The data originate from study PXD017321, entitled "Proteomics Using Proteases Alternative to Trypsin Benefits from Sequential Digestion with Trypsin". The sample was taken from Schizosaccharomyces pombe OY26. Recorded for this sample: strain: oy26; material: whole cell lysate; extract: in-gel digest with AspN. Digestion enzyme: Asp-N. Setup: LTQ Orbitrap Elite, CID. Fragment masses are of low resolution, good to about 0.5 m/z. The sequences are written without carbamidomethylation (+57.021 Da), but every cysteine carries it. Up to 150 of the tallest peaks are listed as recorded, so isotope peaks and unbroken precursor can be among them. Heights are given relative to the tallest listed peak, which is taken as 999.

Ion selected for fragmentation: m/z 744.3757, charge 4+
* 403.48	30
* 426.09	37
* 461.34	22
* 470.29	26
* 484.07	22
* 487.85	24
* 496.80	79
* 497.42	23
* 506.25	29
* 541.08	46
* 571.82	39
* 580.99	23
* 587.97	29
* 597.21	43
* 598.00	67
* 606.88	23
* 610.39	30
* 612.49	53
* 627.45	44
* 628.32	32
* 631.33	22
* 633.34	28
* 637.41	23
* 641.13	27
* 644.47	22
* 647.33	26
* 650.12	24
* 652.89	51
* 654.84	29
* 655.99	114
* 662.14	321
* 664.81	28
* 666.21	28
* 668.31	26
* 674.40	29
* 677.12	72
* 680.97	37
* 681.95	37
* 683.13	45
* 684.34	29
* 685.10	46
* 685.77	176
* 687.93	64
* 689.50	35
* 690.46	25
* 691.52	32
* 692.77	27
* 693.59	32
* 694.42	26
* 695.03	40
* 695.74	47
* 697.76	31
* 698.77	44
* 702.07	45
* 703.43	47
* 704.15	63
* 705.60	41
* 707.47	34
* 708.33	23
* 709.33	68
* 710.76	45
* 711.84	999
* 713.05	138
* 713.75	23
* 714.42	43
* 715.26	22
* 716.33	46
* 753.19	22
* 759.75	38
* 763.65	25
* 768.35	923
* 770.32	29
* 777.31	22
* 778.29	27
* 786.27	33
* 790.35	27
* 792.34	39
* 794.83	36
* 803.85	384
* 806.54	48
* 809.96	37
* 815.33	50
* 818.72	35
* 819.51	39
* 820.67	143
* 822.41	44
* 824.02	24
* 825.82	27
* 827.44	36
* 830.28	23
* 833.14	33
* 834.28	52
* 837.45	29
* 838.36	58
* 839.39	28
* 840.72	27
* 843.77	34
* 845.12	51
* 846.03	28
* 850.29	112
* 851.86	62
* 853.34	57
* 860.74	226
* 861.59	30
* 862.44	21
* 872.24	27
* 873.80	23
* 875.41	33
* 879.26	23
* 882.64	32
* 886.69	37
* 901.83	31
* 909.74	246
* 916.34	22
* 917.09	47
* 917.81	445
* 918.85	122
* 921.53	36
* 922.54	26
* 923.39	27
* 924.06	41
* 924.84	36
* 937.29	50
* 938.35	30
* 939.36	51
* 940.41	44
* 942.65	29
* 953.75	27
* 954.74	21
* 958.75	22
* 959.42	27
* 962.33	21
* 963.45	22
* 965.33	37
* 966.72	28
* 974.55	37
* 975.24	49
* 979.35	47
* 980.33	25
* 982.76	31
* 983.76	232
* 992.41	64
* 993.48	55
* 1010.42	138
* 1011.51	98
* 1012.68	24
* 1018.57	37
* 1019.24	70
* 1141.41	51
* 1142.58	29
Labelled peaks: 655.99 y17^3, 662.14 y11^2, 685.77 b12^2, 709.33 b6, 711.84 b13-H2O^2 or y12^2, 768.35 y13^2 or b14-H2O^2, 803.85 y14^2, 838.36 b7, 839.39 b7+i, 850.29 y7, 860.74 y15^2, 917.81 y16^2, 1010.42 b9, 1011.51 b9+i
Peptide matches: {"DLLHETETAMNNALVEIDDYGKVKKQ": "very strong, 99%"}
Formula: C128H208N34O45S; Theoretical neutral mass: 2973.4754 Da; Error: -0.6 ppm; Organism: Schizosaccharomyces pombe; Neutral mass: 2973.474 Da